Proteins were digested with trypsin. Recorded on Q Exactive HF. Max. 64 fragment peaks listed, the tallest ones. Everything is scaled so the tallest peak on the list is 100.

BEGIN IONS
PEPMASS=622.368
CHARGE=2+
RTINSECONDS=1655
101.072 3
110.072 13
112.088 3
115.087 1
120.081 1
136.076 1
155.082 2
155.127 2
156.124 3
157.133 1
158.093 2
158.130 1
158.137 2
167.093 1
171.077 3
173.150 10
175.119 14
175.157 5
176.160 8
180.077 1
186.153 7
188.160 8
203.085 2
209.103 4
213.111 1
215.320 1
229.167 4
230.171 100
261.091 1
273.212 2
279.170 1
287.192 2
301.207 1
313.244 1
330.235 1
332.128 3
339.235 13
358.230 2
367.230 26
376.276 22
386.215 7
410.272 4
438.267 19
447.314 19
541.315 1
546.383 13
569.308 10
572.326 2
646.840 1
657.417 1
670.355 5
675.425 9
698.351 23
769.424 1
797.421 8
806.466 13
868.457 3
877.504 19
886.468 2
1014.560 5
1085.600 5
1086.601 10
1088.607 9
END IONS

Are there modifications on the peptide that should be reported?
Yes, the peptide is modified: a TMT 6/10/11-plex tag on the N-terminus and a TMT 6/10/11-plex tag on K7.

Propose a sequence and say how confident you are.
(+229.16)-HAMEVAK(+229.16)
P(correct): 0.99
Runners-up: none

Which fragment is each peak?
376.276 y1, 447.314 y2, 546.383 y3, 675.425 y4, 806.466 y5, 877.504 y6, 367.230 b1, 438.267 b2, 569.308 b3, 698.351 b4, 797.421 b5, 868.457 b6, 657.417 y4-H2O, 339.235 a1, 410.272 a2, 541.315 a3, 670.355 a4, 769.424 a5, 203.085 AM internal, 261.091 ME internal, 332.128 AME internal, 110.072 Imm-H, 230.171 tag ion

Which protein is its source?
Nebulin (Neb, A0A571BF58), residues 6472 to 6478 (other genes whose proteins hold it: 1).

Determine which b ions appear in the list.
b1, b2, b3, b4, b5 and b6.